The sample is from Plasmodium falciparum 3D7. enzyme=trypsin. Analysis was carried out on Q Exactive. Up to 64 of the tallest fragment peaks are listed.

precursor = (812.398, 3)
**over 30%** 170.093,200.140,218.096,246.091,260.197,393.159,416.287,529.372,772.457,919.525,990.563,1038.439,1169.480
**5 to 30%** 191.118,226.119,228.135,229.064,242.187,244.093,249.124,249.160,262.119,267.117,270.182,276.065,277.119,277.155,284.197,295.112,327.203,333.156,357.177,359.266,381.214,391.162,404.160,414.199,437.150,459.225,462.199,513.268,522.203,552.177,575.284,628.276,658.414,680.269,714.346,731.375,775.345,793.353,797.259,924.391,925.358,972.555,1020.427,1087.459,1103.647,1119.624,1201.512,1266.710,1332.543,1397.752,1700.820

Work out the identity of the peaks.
[(218.096, "a2"), (229.064, "b2-NH3"), (242.187, "y2-H2O"), (244.093, "NE internal"), (246.091, "b2"), (249.124, "FE-CO internal"), (249.160, "YI-CO internal"), (260.197, "y2"), (262.119, "FN internal"), (267.117, "MY-CO internal"), (270.182, "IGV internal"), (276.065, "C[+57.0215]D internal"), (277.119, "FE internal"), (277.155, "YI internal"), (295.112, "MY internal"), (333.156, "AFN internal"), (357.177, "NEI internal"), (359.266, "y3"), (391.162, "FNE internal"), (393.159, "b3"), (404.160, "C[+57.0215]DK internal"), (414.199, "NEIG internal"), (416.287, "y4"), (437.150, "FEC[+57.0215] internal"), (462.199, "AFNE internal"), (522.203, "b4"), (529.372, "y5"), (552.177, "FEC[+57.0215]D internal"), (658.414, "y6"), (772.457, "y7"), (797.259, "b6"), (919.525, "y8"), (925.358, "b7"), (972.555, "y9-H2O"), (990.563, "y9"), (1020.427, "b8-H2O"), (1038.439, "b8"), (1103.647, "y10"), (1169.480, "b9"), (1266.710, "y11"), (1332.543, "b10"), (1397.752, "y12")]

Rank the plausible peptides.
  NMFEC[+57.0215]DKLMYIAFNEIGVLK: confident, 99%